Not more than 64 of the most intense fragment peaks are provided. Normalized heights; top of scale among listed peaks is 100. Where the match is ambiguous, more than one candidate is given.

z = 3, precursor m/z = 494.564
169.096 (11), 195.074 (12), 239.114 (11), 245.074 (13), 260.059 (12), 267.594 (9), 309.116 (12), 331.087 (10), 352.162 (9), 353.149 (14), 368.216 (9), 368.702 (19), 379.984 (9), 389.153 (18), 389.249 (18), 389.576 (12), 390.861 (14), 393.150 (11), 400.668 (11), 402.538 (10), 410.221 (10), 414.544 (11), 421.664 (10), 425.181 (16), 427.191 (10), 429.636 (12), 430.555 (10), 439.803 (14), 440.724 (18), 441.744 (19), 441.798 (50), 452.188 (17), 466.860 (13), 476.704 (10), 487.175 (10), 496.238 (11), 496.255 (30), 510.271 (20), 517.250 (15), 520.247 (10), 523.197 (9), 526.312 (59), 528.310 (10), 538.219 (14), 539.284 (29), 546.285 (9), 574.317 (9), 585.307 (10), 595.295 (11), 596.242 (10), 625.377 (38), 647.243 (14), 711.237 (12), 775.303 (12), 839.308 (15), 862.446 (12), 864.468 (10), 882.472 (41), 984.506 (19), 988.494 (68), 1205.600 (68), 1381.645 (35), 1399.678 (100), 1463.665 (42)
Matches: {"EM[Oxidation]EGHEQVHLTR": 0.99}
Modified residues: oxidation on M2 | Molecular formula: C60H96N20O22S | Intensity explained: 30% | From protein: 3-demethoxyubiquinol 3-hydroxylase (coq7, A0A0H3C8N7) | Taxon: Caulobacter vibrioides | Neutral mass: 1480.670 Da
Annotated peaks:
389.25,y3
526.31,y4
625.38,y5
882.47,y7
441.74,y7++
510.27,y8++
1205.60,y10
402.54,y10+++
368.22,y6-H2O++
368.70,y6-NH3++
864.47,y7-H2O
711.24,b6-H2O
839.31,b7-H2O
538.22,b9-H2O++
452.19,internal GHEQ

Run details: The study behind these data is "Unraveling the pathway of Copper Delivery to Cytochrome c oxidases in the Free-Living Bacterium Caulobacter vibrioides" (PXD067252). The biological source of the sample is Caulobacter vibrioides NA1000. Sample details: strain: NA1000; material: whole cells. Peptides were generated by digestion with trypsin. The data come from timsTOF Pro.